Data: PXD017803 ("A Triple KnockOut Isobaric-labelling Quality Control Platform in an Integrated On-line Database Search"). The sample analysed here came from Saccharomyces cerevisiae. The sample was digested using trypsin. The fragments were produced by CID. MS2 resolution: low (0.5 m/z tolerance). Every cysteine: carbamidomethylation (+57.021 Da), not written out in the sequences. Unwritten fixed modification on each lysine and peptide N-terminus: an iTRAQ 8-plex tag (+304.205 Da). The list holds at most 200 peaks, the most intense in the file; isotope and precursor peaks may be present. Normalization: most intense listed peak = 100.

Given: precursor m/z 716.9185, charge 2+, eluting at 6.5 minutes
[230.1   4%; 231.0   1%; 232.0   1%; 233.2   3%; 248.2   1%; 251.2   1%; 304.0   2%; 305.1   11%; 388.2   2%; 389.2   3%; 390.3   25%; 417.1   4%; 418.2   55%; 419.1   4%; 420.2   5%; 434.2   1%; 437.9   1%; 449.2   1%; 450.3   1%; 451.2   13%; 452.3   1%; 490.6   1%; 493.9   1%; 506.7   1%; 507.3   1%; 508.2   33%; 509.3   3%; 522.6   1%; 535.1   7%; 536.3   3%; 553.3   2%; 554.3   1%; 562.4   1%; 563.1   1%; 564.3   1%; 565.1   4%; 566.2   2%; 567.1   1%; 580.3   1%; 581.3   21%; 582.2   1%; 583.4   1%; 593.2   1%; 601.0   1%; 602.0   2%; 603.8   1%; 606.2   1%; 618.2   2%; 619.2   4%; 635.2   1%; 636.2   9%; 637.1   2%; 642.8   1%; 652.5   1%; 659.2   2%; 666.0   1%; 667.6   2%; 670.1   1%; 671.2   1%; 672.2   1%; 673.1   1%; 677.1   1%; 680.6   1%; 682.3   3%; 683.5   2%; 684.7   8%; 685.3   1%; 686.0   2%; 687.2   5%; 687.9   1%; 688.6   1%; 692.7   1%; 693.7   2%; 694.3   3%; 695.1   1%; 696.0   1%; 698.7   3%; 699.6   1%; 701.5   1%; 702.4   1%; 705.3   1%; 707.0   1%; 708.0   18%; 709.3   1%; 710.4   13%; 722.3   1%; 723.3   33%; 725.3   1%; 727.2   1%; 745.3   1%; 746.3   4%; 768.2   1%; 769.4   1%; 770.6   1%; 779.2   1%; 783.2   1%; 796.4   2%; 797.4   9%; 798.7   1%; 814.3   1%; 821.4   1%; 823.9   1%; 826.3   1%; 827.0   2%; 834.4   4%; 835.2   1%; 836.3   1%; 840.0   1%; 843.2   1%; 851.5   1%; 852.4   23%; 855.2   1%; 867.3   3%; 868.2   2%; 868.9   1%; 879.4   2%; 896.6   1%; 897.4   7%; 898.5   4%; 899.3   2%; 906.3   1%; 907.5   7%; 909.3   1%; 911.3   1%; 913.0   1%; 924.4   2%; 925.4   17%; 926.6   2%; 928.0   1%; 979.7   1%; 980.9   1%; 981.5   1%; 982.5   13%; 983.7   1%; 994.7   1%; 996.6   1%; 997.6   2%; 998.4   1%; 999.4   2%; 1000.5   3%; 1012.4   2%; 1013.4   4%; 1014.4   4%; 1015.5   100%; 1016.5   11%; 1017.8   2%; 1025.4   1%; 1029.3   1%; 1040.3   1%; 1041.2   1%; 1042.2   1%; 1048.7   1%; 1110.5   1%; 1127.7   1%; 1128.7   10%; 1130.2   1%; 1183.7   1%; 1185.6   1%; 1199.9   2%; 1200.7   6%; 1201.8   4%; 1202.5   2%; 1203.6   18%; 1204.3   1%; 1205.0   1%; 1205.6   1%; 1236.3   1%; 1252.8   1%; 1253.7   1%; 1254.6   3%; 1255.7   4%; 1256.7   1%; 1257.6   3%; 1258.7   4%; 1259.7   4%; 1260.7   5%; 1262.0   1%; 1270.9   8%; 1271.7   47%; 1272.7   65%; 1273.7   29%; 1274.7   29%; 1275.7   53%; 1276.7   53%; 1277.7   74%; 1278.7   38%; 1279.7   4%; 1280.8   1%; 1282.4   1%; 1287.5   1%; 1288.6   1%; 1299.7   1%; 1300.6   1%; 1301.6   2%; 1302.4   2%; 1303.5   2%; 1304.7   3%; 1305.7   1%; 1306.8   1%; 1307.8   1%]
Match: IYESQGK
Confidence: almost certain, 99%
Formula: C50[13C]14H105N15[15N]2O19
Precursor error: +2.9 ppm
Intensity explained: 39%
Cleavages seen: 6 of 6
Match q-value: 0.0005
Residues whose order the peaks leave open: none
Identified fragments: 390.3 [a1]; 418.2 [b1]; 419.1 [b1 M+1]; 451.2 [y1]; 452.3 [y1 M+1]; 508.2 [y2]; 509.3 [y2 M+1]; 553.3 [a2]; 581.3 [b2]; 582.2 [b2 M+1]; 618.2 [y3-18]; 619.2 [y3-17]; 636.2 [y3]; 637.1 [y3 M+1]; 682.3 [a3]; 708.0 [precursor-18^2]; 710.4 [b3]; 723.3 [y4]; 797.4 [b4]; 834.4 [y5-18]; 835.2 [y5-18 M+1]; 852.4 [y5]; 897.4 [a5]; 907.5 [b5-18]; 925.4 [b5]; 926.6 [b5 M+1]; 982.5 [b6]; 983.7 [b6 M+1]; 1015.5 [y6]; 1016.5 [y6 M+1]